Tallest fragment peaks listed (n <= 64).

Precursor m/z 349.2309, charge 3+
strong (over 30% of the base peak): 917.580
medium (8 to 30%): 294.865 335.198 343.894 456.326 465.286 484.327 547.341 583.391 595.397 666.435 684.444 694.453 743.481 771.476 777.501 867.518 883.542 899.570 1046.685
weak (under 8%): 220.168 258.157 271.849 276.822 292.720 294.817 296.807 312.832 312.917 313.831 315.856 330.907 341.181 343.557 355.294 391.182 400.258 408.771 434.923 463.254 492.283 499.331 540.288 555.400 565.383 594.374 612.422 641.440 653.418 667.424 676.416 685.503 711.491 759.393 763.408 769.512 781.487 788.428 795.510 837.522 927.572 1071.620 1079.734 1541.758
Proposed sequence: KTRILVTSK
Match probability: 99%
Theoretical neutral mass: 1044.6655 Da | Error: +5.1 ppm | Matched intensity: 38% | Bonds covered: 6 of 8 | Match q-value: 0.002 | Source protein: Cystic fibrosis transmembrane conductance regulator (CFTR, P13569) | Protein positions: 598-606 | Taxon: Homo sapiens
Ions assigned:
335.20,y3
343.56,prec-NH3+++
400.26,y7-NH3++
408.77,y7++
484.33,int. TRIL
499.33,b4
547.34,y5
595.40,b5-NH3
612.42,b5
711.49,b6
795.51,b7-NH3
899.57,b8
917.58,y8

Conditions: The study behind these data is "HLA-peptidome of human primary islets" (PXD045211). The sample derives from Homo sapiens. The study asks how interferon-alpha changes the HLA class I peptide repertoire presented by pancreatic beta cells, relevant to type 1 diabetes. This dataset holds the validation arm: HLA-I-bound peptides eluted from untreated primary human islet preparations from two non-diabetic donors, each injected twice. Sample details: material: pancreatic islets; clinical group: non-diabetic donor; treatment: none (untreated); extract: HLA class I-bound peptides (W6/32 immunoprecipitation). No protease was added before measurement. Instrument used: timsTOF SCP.